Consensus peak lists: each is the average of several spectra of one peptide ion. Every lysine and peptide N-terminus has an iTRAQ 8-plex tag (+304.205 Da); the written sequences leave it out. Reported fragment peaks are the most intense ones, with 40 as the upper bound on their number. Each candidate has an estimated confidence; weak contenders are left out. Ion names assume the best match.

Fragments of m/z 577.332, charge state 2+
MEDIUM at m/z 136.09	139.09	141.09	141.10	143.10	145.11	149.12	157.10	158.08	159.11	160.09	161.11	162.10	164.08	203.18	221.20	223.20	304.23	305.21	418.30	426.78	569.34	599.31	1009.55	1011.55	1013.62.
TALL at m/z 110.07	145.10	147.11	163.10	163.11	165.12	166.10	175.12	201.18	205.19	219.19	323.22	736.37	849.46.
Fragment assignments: imm H at 110.07, y1 at 175.12, tag ion at 305.21, b1 at 418.30, y5 at 599.31, y6 at 736.37
Peptide matches:
#1 LHMGHVR (prob. 0.99)
Modified residues: only the fixed ones
Formula: C43[13C]7H84N17[15N]O11S
Share of listed intensity explained: 23%
Source protein: Leucine--tRNA ligase (leuS, P07813)
Protein positions: 48-54
Protein's organism: Escherichia coli

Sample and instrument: Derived from Escherichia coli. The method of fragmentation was HCD.